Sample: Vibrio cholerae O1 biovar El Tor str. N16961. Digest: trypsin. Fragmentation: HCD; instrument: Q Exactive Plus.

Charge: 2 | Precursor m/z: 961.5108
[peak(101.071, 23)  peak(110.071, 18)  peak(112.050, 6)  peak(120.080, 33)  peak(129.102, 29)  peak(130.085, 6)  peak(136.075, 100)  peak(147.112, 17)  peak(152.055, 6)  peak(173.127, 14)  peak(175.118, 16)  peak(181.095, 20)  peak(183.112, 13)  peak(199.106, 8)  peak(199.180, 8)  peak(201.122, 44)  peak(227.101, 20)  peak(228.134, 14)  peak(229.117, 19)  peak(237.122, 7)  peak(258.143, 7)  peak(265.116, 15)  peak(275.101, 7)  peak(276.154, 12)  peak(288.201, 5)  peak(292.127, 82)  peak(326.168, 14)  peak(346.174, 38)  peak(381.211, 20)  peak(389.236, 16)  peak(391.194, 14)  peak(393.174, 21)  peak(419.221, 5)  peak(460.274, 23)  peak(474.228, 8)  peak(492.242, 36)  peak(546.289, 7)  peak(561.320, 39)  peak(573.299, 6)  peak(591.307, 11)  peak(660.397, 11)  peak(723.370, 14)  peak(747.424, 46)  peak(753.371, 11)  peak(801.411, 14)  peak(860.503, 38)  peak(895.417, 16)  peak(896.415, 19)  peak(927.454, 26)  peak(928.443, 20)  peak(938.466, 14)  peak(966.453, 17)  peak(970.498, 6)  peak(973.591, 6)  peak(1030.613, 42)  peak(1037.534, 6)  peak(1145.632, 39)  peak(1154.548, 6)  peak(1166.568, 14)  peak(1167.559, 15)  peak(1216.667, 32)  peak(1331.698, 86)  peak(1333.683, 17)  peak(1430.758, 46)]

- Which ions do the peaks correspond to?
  {"y1 +K": 147.112, "y2 +E": 276.154, "y3 +L": 389.236, "y4 +A": 460.274, "y5 +T": 561.320, "y7 +SV": 747.424, "y8 +L": 860.503, "y9 +L": 973.591, "y10 +G": 1030.613, "y11 +D": 1145.632, "y12 +A": 1216.667, "y13 +D": 1331.698, "y14 +V": 1430.758, "b2 +VT": 201.122, "b4 +YQ": 492.242, "b5 +V": 591.307, "y1-H2O": 129.102, "y1-NH3": 130.085, "y2-H2O": 258.143, "b2-H2O": 183.112, "b3-H2O": 346.174, "b4-H2O": 474.228, "b5-H2O": 573.299, "a2": 173.127, "QV internal": 228.134, "TY-CO internal": 237.122, "TY internal": 265.116, "YQ internal": 292.127, "YQV internal": 391.194, "TYQ internal": 393.174, "immonium Q": 101.071, "immonium Y": 136.075}

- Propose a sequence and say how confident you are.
  VTYQVDADGLLSVTALEK
ID confidence: very high, 99%

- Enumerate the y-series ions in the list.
  y1, y2, y3, y4, y5, y7, y8, y9, y10, y11, y12, y13 and y14.